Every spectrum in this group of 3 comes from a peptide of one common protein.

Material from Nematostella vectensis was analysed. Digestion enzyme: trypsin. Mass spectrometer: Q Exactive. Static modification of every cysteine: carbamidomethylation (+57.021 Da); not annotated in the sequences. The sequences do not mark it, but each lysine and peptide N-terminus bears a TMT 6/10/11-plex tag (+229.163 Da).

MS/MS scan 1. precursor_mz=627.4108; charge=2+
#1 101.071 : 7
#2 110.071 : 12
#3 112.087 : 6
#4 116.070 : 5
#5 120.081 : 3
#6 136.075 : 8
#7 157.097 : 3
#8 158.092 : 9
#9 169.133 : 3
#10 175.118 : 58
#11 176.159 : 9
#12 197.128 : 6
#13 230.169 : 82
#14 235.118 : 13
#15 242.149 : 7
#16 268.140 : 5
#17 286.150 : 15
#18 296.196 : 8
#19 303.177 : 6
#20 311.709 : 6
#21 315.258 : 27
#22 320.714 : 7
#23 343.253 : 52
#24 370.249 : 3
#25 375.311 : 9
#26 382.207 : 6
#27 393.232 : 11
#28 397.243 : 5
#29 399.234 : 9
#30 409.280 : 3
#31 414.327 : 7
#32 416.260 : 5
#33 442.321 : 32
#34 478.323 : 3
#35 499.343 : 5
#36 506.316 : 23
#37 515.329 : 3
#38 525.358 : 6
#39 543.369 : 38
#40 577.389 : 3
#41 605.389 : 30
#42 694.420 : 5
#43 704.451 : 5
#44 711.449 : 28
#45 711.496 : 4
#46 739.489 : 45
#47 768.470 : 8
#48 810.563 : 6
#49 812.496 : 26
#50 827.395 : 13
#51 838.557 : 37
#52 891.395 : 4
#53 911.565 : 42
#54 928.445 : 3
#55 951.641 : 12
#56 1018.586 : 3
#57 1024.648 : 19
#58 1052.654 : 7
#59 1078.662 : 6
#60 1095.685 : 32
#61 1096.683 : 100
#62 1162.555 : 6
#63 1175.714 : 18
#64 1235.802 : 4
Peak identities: {"imm(Q)": 101.071, "imm(R-NH3)": 112.087, "y1-NH3": 158.092, "internal PV-CO": 169.133, "y1": 175.118, "internal PV": 197.128, "whole tag": 230.169, "internal LQ": 242.149, "y2-NH3": 286.150, "internal PVV": 296.196, "y2": 303.177, "a1": 315.258, "b1": 343.253, "internal VTPV": 397.243, "y3-NH3": 399.234, "internal PVVL": 409.280, "a2": 414.327, "y3": 416.260, "b2": 442.321, "y4": 515.329, "b3-H2O": 525.358, "b3": 543.369, "y6-NH3": 694.420, "y6": 711.449, "a5": 711.496, "b5": 739.489, "a6": 810.563, "y7": 812.496, "b6": 838.557, "y8": 911.565, "b7": 951.641}
Proposed peptide: LVTPVVLQR
Certainty: high, 99%
Other possibilities: none in contention

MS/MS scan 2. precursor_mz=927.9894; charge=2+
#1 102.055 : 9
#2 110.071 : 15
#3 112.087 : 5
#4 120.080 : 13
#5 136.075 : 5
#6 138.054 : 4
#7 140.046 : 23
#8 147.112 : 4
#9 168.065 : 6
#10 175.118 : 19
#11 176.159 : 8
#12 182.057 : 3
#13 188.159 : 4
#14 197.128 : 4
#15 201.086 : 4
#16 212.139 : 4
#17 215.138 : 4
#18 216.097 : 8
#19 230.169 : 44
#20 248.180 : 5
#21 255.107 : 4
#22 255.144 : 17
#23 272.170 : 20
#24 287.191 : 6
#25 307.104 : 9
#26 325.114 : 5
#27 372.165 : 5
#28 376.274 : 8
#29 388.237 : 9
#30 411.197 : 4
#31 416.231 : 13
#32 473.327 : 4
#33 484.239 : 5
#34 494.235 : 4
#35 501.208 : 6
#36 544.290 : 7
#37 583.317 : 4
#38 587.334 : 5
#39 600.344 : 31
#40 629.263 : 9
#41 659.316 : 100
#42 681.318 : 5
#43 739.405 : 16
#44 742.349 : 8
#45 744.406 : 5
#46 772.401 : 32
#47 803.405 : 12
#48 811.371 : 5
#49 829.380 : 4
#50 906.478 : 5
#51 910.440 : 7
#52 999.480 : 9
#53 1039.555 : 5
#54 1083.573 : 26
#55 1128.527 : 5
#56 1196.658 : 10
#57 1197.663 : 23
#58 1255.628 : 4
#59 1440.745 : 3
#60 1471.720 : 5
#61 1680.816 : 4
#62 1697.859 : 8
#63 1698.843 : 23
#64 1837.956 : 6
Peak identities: {"imm(E)": 102.055, "imm(R-NH3)": 112.087, "y1": 175.118, "internal LT-H2O": 197.128, "internal LT": 215.138, "internal NT": 216.097, "whole tag": 230.169, "y2-NH3": 255.144, "y2": 272.170, "b1": 287.191, "a2": 388.237, "b2": 416.231, "internal PGLTD": 484.239, "b3": 544.290, "y5-NH3": 583.317, "y5": 600.344, "b4": 659.316, "a5": 744.406, "b5": 772.401, "b8": 1039.555, "y10": 1083.573, "y11": 1196.658, "b10": 1255.628}
Proposed peptide: GEQDIPGLTDNTIPR
Certainty: high, 99%
Other possibilities: none in contention

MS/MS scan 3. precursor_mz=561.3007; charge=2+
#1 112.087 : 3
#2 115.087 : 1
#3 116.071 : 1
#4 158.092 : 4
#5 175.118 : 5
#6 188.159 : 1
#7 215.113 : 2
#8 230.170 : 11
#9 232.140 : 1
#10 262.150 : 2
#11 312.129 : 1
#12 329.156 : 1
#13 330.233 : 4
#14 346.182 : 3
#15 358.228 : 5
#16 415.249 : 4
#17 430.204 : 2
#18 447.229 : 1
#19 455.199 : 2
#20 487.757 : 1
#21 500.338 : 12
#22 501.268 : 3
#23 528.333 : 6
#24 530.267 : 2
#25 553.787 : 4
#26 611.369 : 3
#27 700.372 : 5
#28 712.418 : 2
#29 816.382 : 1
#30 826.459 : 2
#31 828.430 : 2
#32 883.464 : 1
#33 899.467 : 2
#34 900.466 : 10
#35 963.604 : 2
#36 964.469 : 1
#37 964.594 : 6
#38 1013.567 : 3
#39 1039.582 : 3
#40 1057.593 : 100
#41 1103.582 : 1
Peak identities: {"imm(R-NH3)": 112.087, "y1-NH3": 158.092, "y1": 175.118, "y2-NH3": 215.113, "whole tag": 230.170, "y2": 232.140, "y3-NH3": 329.156, "a1": 330.233, "y3": 346.182, "b1": 358.228, "b2": 415.249, "y4-NH3": 430.204, "y4": 447.229, "a3": 500.338, "b3": 528.333, "y5-CH4SO": 530.267, "b4-CH4SO": 611.369, "y7-CH4SO": 700.372, "b5-CH4SO": 712.418, "b6-CH4SO": 826.459}
Proposed peptide: QGIM(+15.99)TNGR
Certainty: high, 99%
Other possibilities: none in contention

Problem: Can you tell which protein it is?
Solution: 40S ribosomal protein S6 (NEMVEDRAFT_v1g245093, A7SGC3).

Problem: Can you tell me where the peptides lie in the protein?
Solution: QGIMTNGR (65-72), GEQDIPGLTDNTIPR (117-131), LVTPVVLQR (180-188).

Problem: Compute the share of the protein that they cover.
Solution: A total of 32 of 245 residues (13%).